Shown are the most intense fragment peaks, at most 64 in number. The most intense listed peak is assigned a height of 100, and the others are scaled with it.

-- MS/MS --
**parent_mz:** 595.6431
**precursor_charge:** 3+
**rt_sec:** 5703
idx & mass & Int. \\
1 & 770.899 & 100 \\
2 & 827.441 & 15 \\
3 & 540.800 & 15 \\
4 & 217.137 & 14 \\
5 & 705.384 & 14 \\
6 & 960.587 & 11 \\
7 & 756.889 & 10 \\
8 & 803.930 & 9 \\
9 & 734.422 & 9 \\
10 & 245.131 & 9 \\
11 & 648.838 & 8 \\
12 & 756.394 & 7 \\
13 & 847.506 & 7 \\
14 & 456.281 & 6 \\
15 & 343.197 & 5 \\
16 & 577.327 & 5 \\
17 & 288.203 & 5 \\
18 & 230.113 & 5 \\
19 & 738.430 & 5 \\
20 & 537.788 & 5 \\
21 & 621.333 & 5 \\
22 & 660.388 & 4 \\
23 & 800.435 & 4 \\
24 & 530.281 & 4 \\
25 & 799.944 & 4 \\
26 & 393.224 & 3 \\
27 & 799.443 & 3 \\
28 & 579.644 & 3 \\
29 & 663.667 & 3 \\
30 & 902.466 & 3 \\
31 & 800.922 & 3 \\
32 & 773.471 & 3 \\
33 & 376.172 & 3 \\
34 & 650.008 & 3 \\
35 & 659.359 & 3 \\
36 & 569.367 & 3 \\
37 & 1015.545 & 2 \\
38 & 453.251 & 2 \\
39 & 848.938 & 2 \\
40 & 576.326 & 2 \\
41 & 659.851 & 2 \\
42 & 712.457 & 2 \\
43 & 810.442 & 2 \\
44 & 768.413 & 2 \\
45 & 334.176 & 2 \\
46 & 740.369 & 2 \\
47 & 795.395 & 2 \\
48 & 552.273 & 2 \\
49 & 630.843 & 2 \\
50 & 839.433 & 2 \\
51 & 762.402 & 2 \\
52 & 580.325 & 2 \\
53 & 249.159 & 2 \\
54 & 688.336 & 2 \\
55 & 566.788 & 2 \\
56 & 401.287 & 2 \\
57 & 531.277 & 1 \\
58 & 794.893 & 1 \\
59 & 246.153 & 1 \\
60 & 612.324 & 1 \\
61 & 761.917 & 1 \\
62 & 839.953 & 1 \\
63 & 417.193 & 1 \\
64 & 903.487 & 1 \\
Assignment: MIMITDLKDTFELSK
Reliability: probable, 90%
Modified residues: none
Mass error: -1.4 ppm
Explained intensity: 49%
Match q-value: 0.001
Precursor neutral mass: 1783.907 Da
Order taken from the database: T5-D6, L7-D9, T10-K15
Peak labels:
- y9(2+), 540.800
- y11(2+), 648.838
- y12(2+), 705.384
- y13(2+), 770.899
- y14(2+), 827.441
- b2, 245.131
- b3, 376.172
- b9(2+), 531.277
- a2, 217.137

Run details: Sample conditions: organism: acid mine drainage microbial community; material: biofilm; time: time point 0; setting: laboratory bioreactor, 40 °C, aerobic. Protease used: trypsin. Fragment spectra were generated by CID and measured on LTQ Orbitrap Velos.